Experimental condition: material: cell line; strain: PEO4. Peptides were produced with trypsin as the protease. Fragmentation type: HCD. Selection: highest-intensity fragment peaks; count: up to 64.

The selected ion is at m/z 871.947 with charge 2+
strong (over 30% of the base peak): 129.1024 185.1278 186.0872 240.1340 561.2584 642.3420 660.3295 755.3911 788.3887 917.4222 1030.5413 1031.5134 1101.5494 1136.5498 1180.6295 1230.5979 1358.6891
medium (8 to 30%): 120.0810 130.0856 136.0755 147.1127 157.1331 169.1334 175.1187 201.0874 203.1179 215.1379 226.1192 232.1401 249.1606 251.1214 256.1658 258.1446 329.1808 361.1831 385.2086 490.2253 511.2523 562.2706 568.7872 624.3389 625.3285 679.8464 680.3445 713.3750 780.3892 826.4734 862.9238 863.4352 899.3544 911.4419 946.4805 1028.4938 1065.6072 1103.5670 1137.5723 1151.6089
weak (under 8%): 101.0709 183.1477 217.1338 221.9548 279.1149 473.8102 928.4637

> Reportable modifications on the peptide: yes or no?
No reportable modification.

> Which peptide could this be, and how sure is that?
LAAEKEALEQVAEEGR, probability 0.99

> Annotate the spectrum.
y1 175.12
y2 232.14
y3 361.18
y4 490.23
y5 561.26
y6 660.33
y7 788.39
y8 917.42
y10 1101.55
y11 1230.60
y12 1358.69
y12++ 679.85
b2 185.13
b3 256.17
b4 385.21
b6 642.34
b7 713.38
b8 826.47
b6-H2O 624.34
a2 157.13
p-NH3++ 863.44
int AE 201.09
int EK-H2O 240.13
int EK 258.14
int AEK 329.18
immonium Q 101.07
y12++ isotope 680.34

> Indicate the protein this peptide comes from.
Inositol 1,4,5-trisphosphate receptor-interacting protein (ITPRIP, Q8IWB1), residues 62 to 77.

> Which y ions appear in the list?
y1, y2, y3, y4, y5, y6, y7, y8, y10, y11 and y12.